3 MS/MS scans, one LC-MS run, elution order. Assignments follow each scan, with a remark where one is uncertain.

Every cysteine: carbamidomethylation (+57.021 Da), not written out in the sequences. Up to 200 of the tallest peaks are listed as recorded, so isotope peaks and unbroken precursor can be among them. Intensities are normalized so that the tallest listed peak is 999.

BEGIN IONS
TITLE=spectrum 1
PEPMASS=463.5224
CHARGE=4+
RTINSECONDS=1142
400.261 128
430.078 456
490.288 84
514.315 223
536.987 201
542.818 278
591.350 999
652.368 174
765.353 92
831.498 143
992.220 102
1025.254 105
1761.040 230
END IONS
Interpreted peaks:
- y9^2+, 514.315
- y15^3+, 536.987
- y10^2+, 542.818
- y11^2+, 591.350
- b6-18, 652.368
- y7, 831.498
Best match: ELGEKIPGPVKEKVEAK
Match confidence: probable
Modified residues: none | Theoretical neutral mass: 1850.0513 Da | Intensity explained: 63% | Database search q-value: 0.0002 | Observed mass: 1850.060 Da

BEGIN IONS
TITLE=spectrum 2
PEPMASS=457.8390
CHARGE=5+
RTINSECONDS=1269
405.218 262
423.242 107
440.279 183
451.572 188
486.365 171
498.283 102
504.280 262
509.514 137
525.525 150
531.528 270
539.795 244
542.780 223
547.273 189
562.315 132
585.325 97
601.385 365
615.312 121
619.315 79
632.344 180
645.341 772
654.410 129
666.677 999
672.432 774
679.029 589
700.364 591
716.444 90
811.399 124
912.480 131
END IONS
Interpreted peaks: no ion series assigned
Best match: no peptide assigned
Observed mass: 2284.159 Da

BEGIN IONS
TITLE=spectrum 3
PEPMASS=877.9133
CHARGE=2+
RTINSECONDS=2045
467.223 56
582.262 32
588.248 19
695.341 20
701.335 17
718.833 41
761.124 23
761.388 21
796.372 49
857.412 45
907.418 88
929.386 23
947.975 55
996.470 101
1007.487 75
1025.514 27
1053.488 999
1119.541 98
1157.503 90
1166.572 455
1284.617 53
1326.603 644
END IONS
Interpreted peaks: no ion series assigned
Best match: no peptide assigned
Observed mass: 1753.812 Da

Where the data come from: Sampled organism(s): Arabidopsis thaliana. Strep-Tactin XT affinity purification, SDS-PAGE, 6 gel slices per lane, in-gel trypsin digestion, nanoLC C18 100 min gradient, Q Exactive data-dependent MS/MS. Recorded for this sample: material: rosette leaf, StrepTactin affinity eluate. Digestion: trypsin. Which instrument? Q Exactive.